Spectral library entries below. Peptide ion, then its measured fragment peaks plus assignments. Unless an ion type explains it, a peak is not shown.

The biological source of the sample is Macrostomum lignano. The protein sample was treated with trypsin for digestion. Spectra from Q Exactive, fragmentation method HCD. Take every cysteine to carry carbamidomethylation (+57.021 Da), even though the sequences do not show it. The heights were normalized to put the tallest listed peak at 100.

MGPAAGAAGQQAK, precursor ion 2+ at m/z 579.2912
```
(104.053,20%) (immonium M)
(115.087,5%) (int AA-CO)
(127.087,6%) (int GP-CO)
(129.102,19%) (y1-H2O+)
(141.102,27%) (int PA-CO)
(143.081,7%) (int AA)
(147.113,13%) (y1+)
(155.081,20%) (int GP)
(169.097,36%) (int PA)
(186.087,6%) (int GQ)
(200.103,8%) (int QA)
(218.150,7%) (y2+)
(226.119,34%) (int GPA)
(240.134,15%) (int PAA)
(257.124,5%) (int QQ)
(286.122,35%) (b3+)
(297.156,24%) (int GPAA)
(329.163,8%) (a4+)
(357.159,6%) (b4+)
(385.183,6%) (int AGQQ)
(428.195,6%) (b5+)
(485.258,13%) (y11++)
(531.291,26%) (y5+)
(602.325,33%) (y6+)
(673.362,15%) (y7+)
(730.386,100%) (y8+)
(801.422,65%) (y9+)
(872.461,23%) (y10+)
```
Est. probability: 99%